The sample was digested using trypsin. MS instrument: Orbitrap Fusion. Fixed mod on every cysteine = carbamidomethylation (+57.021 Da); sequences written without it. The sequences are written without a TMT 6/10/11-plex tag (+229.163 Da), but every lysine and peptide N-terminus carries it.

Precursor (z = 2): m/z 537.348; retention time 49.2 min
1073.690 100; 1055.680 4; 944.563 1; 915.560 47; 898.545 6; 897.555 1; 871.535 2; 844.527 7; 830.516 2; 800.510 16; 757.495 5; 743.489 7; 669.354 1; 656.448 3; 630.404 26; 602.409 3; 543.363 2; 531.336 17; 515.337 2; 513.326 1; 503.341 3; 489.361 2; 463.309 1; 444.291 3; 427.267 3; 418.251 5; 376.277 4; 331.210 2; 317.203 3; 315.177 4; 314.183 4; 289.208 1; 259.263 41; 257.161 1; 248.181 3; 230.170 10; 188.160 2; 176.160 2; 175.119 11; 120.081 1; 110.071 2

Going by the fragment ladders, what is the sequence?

A neutral mass of 1072.681 Da follows from the precursor at m/z 537.348 with charge 2+.

y series, reading in from the C-terminus, initial value water plus a proton (19.018):
y1 175.119: +156.101 = R
y? 331.210: +156.091 = possibly R, or G + V
y? 444.291: +113.081 = L/I
y? 543.363: +99.072 = V
y? 656.448: +113.085 = L/I
y? 757.495: +101.047 = T
The gap from the last y ion to the whole peptide (MH+) is 316.19, which corresponds to S with the terminal +229.16

b series from the N-terminal end, starting value H+ (1.007):
b1 317.203: +316.196 = S with the terminal +229.16
b2 418.251: +101.048 = T
b3 531.336: +113.085 = L/I
b4 630.404: +99.068 = V
b5 743.489: +113.085 = L/I
b6 800.510: +57.021 = G
Beyond the last b ion, up to the whole peptide (MH+, less water): 255.17 = possibly R + V

b 800.510 plus y 175.119 differs from the neutral mass plus two protons by 99.07 = V

The peptide comes out as STLVIGVR, calculated mass 1072.681 Da. Caveat: nothing in these steps tells L from I.

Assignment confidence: confident, 99%
Peak identities: 175.119 (y(1)), 230.170 (cleaved tag), 257.161 (y(2)-NH3), 289.208 (a(1)), 314.183 (y(3)-NH3), 317.203 (b(1)), 331.210 (y(3)), 418.251 (b(2)), 427.267 (y(4)-NH3), 444.291 (y(4)), 503.341 (a(3)), 513.326 (b(3)-H2O), 531.336 (b(3)), 543.363 (y(5)), 602.409 (a(4)), 630.404 (b(4)), 656.448 (y(6)), 743.489 (b(5)), 757.495 (y(7)), 800.510 (b(6)), 1073.690 (prec)